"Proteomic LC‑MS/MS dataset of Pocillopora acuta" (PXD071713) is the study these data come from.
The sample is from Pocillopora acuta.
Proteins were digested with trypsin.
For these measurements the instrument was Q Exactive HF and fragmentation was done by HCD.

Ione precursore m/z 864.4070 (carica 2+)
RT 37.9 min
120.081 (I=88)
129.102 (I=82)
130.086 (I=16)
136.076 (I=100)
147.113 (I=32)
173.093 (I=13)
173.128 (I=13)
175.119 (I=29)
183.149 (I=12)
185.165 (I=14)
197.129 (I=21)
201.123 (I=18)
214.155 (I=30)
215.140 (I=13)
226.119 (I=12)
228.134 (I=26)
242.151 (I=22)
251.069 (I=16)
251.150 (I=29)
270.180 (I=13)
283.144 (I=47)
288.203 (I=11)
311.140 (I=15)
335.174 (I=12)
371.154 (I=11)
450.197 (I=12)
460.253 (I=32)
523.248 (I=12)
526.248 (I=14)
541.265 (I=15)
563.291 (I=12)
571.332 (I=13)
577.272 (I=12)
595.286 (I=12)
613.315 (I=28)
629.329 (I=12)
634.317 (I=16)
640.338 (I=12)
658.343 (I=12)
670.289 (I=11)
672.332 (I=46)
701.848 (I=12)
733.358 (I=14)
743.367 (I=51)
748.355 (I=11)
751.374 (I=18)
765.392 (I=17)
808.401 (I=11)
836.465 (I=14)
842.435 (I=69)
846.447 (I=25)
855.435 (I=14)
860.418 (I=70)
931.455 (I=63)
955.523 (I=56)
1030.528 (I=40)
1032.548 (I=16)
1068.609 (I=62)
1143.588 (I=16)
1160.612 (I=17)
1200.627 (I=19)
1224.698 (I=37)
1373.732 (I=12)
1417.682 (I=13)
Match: FYGC(+57.02)GLVAPEALDGMK
Match probability: 99%
Modifications: carbamidomethylation on C4
Molecular formula: C77H118N18O23S2
Monoisotopic mass: 1726.8059 Da
Precursor mass error: -3.7 ppm
Explained intensity: 44%
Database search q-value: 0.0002
Measured neutral mass: 1726.799 Da
Fragment assignments: immonium Y (136.076) | immonium F (120.081) | y1-H2O (129.102) | y8 (860.418) | y9 (931.455) | a2 (283.144) | y13-NH3++ (672.332) | y10 (1030.528) | y1 (147.113) | y12 (1200.627) | y6 (634.317) | y1-NH3 (130.086) | y11 (1143.588) | b2 (311.140) | int PEALD (526.248) | y14 (1417.682) | int GLV (270.180) | y5 (563.291) | y4 (450.197) | y3 (335.174)